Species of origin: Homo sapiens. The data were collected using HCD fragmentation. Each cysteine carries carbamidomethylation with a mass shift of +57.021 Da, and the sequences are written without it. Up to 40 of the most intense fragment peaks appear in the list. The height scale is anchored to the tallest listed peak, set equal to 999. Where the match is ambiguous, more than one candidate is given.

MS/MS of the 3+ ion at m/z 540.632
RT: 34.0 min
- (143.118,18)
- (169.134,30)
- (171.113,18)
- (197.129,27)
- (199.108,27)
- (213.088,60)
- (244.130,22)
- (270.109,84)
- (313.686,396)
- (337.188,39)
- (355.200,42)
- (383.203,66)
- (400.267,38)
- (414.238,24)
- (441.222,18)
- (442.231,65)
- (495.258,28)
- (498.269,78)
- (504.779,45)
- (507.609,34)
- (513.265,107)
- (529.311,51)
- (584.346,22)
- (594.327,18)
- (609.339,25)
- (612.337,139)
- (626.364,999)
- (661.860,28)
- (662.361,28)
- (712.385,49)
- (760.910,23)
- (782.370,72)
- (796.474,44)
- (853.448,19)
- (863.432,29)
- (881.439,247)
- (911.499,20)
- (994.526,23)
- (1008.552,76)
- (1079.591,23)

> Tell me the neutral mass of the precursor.
1618.874 Da = 3 × (m/z − 1.00728).

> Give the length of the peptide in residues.
Length: 16 residues.

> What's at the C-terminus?
Lysine (K)

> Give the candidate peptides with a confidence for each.
1. VPTSGVAPDGIPERPK (confidence 98%)

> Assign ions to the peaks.
internal-VA-CO	143.118
a(2)	169.134
internal-VA	171.113
b(2)	197.129
internal-PT	199.108
internal-PD	213.088
internal-SGV	244.130
internal-PDG	270.109
y(5)^2	313.686
internal-PER	383.203
y(3)	400.267
a(5)	414.238
b(5)	442.231
y(9)^2	504.779
y(15)^3	507.609
y(4)	529.311
a(7)	584.346
b(7)-H2O	594.327
y(5)-NH3	609.339
b(7)	612.337
y(5)	626.364
y(13)^2	661.860
y(13)^2 iso1	662.361
y(14)^2	712.385
y(15)^2	760.910
y(7)	796.474
a(10)	853.448
b(10)-H2O	863.432
b(10)	881.439
y(8)	911.499
b(11)	994.526
y(9)	1008.552
y(10)	1079.591